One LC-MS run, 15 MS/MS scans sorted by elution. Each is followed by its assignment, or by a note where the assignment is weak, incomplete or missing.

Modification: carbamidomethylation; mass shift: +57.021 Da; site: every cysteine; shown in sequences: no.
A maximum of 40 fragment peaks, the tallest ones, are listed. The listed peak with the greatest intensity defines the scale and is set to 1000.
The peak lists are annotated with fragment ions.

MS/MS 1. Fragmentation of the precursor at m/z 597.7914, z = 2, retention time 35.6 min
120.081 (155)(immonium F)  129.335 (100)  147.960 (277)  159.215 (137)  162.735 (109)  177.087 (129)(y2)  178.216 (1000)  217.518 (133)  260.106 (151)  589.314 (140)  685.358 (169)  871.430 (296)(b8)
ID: GKEDAGK[+114.0429]AFAS
Confidence: 0.55
Alternatives: GK[+114.0429]EDAGKAFAS [0.05]

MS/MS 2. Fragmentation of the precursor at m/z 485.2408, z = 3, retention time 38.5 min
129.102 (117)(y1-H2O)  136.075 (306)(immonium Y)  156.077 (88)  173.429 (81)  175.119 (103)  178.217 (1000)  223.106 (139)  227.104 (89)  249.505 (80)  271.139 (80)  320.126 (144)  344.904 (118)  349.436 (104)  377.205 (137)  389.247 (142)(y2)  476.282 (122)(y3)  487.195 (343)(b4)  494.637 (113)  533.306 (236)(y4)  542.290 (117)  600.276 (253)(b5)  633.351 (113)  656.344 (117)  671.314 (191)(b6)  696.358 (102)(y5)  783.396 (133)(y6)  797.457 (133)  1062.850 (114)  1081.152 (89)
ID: HADYIASYGSK[+114.0429]K
Confidence: 0.95
Mods: a diglycine remnant of ubiquitin on K11; Precursor error: +0.6 ppm; Source protein: Geranylgeranyl transferase type-2 subunit beta (RABGGTB, P53611); Protein's organism: Homo sapiens

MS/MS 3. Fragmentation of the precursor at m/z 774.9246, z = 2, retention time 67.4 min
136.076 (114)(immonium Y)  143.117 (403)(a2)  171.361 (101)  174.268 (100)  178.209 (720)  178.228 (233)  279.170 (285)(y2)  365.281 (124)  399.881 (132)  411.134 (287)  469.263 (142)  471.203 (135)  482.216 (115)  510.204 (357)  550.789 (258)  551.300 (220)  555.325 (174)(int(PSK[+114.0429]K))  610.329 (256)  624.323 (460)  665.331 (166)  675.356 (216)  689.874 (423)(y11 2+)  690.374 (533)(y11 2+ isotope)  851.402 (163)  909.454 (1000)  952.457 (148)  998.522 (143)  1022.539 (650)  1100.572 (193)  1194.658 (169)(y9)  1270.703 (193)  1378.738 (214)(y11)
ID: GIPSK[+114.0429]KPVADYFL
Confidence: 0.65
Alternatives: GIPSKK[+114.0429]PVADYFL [0.25]
Source protein: Serine/threonine-protein phosphatase 4 catalytic subunit (PPP4C, P60510); Protein's organism: Homo sapiens

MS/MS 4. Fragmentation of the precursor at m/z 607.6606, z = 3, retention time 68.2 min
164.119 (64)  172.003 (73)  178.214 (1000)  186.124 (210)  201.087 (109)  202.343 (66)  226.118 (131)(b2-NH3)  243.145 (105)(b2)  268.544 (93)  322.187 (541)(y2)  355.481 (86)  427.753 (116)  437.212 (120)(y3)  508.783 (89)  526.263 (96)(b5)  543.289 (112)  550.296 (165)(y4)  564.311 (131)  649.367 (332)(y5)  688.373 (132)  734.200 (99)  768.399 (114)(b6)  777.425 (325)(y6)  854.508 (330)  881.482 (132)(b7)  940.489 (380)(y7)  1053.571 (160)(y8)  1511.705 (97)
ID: KNPDAK[+114.0429]IYQVLDFR
Confidence: 0.99
Mods: a diglycine remnant of ubiquitin on K6; Precursor error: +1.0 ppm; Source protein: General transcription factor 3C polypeptide 5 (GTF3C5, Q9Y5Q8); Protein's organism: Homo sapiens

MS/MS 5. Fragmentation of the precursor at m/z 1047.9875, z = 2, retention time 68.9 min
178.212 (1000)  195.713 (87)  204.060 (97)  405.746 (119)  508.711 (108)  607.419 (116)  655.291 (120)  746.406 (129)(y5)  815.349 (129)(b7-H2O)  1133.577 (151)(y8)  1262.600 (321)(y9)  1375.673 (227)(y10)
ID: TSEESWIEQQMLEDK[+114.0429]K
Confidence: 0.85
Mods: a diglycine remnant of ubiquitin on K15; Precursor error: +1.4 ppm; Source protein: OTU domain-containing protein 5 (OTUD5, Q96G74); Protein's organism: Homo sapiens

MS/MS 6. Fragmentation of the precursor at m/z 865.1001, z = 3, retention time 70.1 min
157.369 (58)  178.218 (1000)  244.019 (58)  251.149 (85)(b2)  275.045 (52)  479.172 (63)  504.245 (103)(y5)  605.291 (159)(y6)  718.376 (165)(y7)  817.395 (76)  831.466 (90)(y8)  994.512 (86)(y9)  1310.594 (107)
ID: HIVK[+114.0429]TVDFTQDSNYLLTGGQDK
Confidence: 0.90
Mods: a diglycine remnant of ubiquitin on K4; Precursor error: -1.4 ppm; Source protein: Serine-threonine kinase receptor-associated protein (STRAP, Q9Y3F4); Protein's organism: Homo sapiens

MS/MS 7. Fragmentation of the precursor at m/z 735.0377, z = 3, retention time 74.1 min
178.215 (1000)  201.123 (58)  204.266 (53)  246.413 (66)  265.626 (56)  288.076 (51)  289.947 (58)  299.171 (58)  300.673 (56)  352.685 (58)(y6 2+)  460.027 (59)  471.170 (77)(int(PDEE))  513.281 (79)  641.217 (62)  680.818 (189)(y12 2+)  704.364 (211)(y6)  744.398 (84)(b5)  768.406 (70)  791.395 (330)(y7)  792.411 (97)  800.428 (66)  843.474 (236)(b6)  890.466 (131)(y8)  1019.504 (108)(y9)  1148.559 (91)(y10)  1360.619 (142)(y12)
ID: TTK[+114.0429]LWVPDEEVSPETMVK
Confidence: 0.90
Mods: a diglycine remnant of ubiquitin on K3; Precursor error: +1.6 ppm; Source protein: Sister chromatid cohesion protein PDS5 homolog B (PDS5B, Q9NTI5); Protein's organism: Homo sapiens

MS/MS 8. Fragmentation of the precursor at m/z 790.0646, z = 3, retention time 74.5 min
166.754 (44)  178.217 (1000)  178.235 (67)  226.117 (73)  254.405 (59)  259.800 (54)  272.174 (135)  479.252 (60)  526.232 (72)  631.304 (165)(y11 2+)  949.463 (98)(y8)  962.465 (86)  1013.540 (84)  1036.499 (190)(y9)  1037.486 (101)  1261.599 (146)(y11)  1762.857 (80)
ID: IGSFTIQNVFPQSDGDSSK[+114.0429]VK
Confidence: 0.55
Alternatives: IGSFTIQNVFPQSDGDSSKVK[+114.0429] [0.05]

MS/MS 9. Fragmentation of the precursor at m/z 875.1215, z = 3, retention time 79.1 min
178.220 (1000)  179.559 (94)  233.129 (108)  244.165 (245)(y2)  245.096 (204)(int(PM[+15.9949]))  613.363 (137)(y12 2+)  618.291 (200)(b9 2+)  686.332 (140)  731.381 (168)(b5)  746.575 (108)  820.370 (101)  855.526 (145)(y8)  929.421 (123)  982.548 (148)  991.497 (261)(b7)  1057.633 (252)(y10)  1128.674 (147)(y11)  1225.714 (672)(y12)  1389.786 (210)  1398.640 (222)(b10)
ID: LPDYK[+114.0429]PYPM[+15.9949]YPATTSLVNVVPK
Confidence: 0.90
Mods: a diglycine remnant of ubiquitin on K5 and oxidation on M9; Precursor error: +0.9 ppm; Source protein: Cyclin-dependent kinase 5 (CDK5, Q00535); Protein's organism: Homo sapiens

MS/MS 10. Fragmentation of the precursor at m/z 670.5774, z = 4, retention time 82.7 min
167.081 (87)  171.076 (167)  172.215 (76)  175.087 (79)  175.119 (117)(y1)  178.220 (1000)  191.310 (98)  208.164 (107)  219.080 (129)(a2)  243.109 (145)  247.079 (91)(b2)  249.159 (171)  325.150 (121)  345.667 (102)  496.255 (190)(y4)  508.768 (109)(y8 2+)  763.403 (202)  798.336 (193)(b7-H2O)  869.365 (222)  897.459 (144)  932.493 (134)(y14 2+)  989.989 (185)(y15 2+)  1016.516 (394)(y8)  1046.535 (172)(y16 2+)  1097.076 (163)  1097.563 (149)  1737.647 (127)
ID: DMNQVLDAYENK[+114.0429]KPFYLYTGR
Confidence: 0.45
Alternatives: DMNQVLDAYENKK[+114.0429]PFYLYTGR [0.45]
Source protein: Tryptophan--tRNA ligase, cytoplasmic (WARS1, P23381); Protein's organism: Homo sapiens

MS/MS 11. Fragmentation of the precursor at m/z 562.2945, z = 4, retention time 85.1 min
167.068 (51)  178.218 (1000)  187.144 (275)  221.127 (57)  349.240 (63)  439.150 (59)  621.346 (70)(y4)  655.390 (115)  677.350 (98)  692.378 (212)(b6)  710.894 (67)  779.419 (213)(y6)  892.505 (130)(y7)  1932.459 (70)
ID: NLHVIDLDDATFLSAK[+114.0429]FGR
Confidence: 0.60

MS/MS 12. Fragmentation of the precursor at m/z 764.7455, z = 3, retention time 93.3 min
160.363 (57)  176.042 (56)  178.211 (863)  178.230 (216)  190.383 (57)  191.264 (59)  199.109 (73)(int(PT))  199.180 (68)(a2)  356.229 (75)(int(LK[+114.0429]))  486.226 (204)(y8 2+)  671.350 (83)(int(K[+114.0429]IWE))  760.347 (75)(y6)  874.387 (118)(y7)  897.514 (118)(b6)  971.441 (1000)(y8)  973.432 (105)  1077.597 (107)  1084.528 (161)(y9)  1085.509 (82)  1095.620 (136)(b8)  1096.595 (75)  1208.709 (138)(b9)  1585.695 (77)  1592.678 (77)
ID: LLK[+114.0429]IWEPTILPNGYMFSR
Confidence: 0.90
Mods: a diglycine remnant of ubiquitin on K3; Precursor error: +0.4 ppm; Source protein: Zinc finger MYM-type protein 4 (ZMYM4, Q5VZL5); Protein's organism: Homo sapiens

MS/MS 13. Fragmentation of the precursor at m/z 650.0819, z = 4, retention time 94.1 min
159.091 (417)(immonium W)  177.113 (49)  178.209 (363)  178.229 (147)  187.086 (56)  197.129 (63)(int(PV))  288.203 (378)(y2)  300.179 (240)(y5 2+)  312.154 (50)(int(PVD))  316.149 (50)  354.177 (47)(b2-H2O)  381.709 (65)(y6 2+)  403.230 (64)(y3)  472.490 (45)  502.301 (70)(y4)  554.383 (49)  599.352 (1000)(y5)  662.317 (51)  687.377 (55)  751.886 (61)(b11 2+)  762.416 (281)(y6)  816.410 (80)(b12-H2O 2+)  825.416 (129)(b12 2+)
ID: EK[+114.0429]LDQLKQEFEFWYPVDLR
Confidence: 0.70
Alternatives: EKLDQLK[+114.0429]QEFEFWYPVDLR [0.20]
Source protein: Leucine--tRNA ligase, cytoplasmic (LARS1, Q9P2J5); Protein's organism: Homo sapiens

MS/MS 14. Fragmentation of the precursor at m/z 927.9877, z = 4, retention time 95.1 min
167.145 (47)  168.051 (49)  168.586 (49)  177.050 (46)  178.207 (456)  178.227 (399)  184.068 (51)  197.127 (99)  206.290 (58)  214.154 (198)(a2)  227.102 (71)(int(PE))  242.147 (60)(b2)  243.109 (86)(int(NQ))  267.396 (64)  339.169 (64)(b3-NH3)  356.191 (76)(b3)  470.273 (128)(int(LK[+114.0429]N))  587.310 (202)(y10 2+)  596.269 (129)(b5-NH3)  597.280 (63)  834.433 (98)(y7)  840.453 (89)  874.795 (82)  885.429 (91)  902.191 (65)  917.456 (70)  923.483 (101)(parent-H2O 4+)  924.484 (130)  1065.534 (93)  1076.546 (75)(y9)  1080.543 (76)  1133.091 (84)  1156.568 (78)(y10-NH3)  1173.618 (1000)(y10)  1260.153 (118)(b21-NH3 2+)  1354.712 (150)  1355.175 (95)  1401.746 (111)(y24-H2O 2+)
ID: QINQEYLISQVEGHQVSLK[+114.0429]NLPEIMNITEVK
Confidence: 0.60

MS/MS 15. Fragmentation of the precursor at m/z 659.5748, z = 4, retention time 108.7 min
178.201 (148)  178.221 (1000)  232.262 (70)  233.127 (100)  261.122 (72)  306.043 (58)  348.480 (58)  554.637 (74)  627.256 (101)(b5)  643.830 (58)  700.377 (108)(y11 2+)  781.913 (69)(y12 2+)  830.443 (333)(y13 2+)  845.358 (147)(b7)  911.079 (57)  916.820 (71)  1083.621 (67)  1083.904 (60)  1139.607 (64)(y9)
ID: HNIM[+15.9949]DFAMPYFIQVMKEYLTK
Confidence: 0.90
Mods: oxidation on M4; Precursor error: +0.6 ppm; Source protein: Clathrin heavy chain 1 (CLTC, Q00610); Protein's organism: Homo sapiens

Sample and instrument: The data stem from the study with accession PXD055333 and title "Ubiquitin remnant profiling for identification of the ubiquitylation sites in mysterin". The biological source of the sample is Homo sapiens. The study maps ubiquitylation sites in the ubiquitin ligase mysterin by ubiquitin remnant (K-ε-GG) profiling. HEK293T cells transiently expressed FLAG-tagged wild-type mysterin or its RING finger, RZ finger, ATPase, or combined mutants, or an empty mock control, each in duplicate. Sample details: strain: HEK293T; material: cells; genotype: mysterin RING finger mutant (H4014N) overexpression; extract: K-ε-GG ubiquitin remnant peptide enrichment. The proteins underwent trypsin digestion. Which instrument and fragmentation? Orbitrap Fusion Lumos and HCD.